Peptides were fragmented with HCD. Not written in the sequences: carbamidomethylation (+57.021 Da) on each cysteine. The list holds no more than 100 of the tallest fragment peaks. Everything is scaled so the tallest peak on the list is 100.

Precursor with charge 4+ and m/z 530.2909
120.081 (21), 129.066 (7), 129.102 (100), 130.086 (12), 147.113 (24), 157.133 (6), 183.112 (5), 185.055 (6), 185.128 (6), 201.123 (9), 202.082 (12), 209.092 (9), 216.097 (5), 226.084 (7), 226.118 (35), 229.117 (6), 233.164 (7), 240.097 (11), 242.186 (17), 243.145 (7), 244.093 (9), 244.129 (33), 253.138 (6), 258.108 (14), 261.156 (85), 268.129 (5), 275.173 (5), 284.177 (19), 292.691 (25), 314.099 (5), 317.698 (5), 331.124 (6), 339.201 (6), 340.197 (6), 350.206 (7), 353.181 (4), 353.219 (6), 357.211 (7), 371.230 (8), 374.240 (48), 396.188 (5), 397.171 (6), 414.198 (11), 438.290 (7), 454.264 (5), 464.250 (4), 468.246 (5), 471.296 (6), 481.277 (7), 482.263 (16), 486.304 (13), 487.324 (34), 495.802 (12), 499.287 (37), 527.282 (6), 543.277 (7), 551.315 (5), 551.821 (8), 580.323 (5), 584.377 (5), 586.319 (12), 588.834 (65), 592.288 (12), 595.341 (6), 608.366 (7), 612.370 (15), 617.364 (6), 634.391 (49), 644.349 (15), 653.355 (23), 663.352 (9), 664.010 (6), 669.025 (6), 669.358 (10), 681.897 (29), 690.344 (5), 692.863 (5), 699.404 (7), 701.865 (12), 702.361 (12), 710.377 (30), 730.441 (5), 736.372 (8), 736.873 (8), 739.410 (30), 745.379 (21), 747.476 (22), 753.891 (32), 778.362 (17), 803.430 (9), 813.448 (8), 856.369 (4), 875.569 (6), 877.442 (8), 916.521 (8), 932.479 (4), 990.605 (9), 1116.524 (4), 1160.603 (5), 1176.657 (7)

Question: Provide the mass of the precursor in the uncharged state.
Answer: A neutral mass of 2117.134 Da follows from (m/z − 1.00728) × 4.

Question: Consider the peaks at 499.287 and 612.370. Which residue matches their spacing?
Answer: Subtraction gives 113.083, which matches the residue mass of leucine or isoleucine (L/I) (113.084).

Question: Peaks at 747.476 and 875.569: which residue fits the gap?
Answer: Difference 128.093, in line with lysine (K) (residue mass 128.095).

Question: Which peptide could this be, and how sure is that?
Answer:
* LKEQISNEGEDKIFLINK	0.99

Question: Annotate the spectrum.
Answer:
ion	m/z
y1	147.113
y2	261.156
y3	374.240
y4	487.324
y5	634.391
y5++	317.698
y6	747.476
y7	875.569
y7++	438.290
y8	990.605
y8++	495.802
y10	1176.657
y10++	588.834
y11++	653.355
y12++	710.377
y13++	753.891
y17+++	669.025
b2	242.186
b3	371.230
b4	499.287
b5	612.370
b6	699.404
b6++	350.206
b7	813.448
y1-H2O	129.102
y1-NH3	130.086
y2-H2O	243.145
y2-NH3	244.129
y3-NH3	357.211
y5-NH3	617.364
y9-H2O++	551.315
y10-NH3++	580.323
y11-H2O++	644.349
y12-NH3++	701.865
y13-NH3++	745.379
b3-H2O	353.219
b4-H2O	481.277
b4-NH3	482.263
b5-NH3	595.341
a4	471.296
a5	584.377
int IS-H2O	183.112
int IS	201.123
int SN	202.082
int NE-CO	216.097
int NE-H2O	226.084
int EQ-H2O	240.097
int NE	244.093
int EQ	258.108
int SNE	331.124
imm(F)	120.081
y17+++ 13C	669.358
y12-NH3++ 13C	702.361

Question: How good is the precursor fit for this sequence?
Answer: Theory gives m/z 530.2915; the error is then -1.1 ppm.

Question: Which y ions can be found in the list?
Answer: y1, y2, y3, y4, y5, y6, y7, y8, y10, y11, y12, y13 and y17.

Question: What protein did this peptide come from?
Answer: Transmembrane channel-like protein 6 (TMC6, Q7Z403), residues 753 to 770.